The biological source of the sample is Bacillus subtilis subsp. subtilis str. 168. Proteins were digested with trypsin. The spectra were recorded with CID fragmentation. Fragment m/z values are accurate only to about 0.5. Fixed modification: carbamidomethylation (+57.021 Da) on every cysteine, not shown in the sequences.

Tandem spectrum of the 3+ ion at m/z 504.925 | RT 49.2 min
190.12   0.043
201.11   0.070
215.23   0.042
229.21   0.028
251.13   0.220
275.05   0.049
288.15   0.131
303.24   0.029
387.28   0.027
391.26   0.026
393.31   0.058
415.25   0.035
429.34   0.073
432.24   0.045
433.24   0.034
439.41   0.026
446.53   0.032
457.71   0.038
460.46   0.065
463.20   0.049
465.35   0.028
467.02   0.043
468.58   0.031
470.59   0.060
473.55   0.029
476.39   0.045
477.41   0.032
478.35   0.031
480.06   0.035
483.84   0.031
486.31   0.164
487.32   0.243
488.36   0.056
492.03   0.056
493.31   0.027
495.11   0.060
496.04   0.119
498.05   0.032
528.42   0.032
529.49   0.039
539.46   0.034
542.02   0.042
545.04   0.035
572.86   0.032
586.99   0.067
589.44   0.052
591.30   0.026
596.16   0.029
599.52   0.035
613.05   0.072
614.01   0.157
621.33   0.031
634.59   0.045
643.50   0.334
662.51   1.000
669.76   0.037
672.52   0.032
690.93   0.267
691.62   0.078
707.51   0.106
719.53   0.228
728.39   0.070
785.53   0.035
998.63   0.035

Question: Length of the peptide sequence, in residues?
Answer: Length: 14 residues.

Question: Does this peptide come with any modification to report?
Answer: No reportable modification.

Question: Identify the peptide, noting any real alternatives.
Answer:
* DRDVIEIVHFVGGG, 0.99

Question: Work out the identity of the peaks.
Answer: y3 at 190.12 | b3 at 387.28 | y8++ at 393.31 | y9++ at 457.71 | b4 at 486.31 | y12++ at 621.33 | b11++ at 662.51 | b12++ at 690.93 | b13++ at 719.53 | b6 at 728.39 | y8 at 785.53

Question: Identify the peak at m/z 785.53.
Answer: m/z 785.53 corresponds to y8, i.e. the last 8 residues (IVHFVGGG), charge 1+.

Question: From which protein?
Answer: Sulfur carrier protein ThiS (thiS, O31617), residues 53 to 66.

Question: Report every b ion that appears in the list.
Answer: b3, b4, b6, b11, b12 and b13.